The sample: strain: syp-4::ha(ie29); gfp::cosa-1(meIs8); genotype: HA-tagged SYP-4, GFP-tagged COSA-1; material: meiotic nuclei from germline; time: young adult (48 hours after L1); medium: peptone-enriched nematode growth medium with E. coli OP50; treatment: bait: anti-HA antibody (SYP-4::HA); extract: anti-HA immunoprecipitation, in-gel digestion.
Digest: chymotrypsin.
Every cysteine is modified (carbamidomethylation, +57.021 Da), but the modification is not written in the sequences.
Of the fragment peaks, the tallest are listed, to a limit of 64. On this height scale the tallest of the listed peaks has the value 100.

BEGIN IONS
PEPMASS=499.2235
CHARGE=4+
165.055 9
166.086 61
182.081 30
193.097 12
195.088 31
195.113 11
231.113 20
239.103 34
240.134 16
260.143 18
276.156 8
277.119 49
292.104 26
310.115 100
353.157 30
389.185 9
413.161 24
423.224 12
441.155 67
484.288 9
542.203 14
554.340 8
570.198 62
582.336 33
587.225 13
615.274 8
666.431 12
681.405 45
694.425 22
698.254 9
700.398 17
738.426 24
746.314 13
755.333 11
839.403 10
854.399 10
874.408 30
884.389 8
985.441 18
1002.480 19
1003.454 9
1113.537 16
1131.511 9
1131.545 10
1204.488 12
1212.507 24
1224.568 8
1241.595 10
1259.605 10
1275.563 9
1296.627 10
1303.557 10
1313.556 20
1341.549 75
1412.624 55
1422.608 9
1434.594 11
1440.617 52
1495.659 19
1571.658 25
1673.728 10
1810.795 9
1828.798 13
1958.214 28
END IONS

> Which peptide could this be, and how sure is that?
{"HGDMEQKDRDEVMKEF": "99%"}

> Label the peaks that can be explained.
166.086 y1
195.088 b2
260.143 int MK
277.119 y2-H2O
292.104 b3-H2O
310.115 b3
389.185 int MKE
413.161 a4
423.224 y3
441.155 b4
542.203 a5
570.198 b5
698.254 b6
1212.507 b10
1296.627 y10
1313.556 a11
1341.549 b11
1412.624 a12
1422.608 b12-H2O
1440.617 b12
1571.658 b13
1810.795 b15-H2O
1828.798 b15

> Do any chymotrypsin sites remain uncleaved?
None were missed.

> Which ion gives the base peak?
m/z: 310.115 | Ion: b3 | Description: the first 3 residues (HGD), charge 1+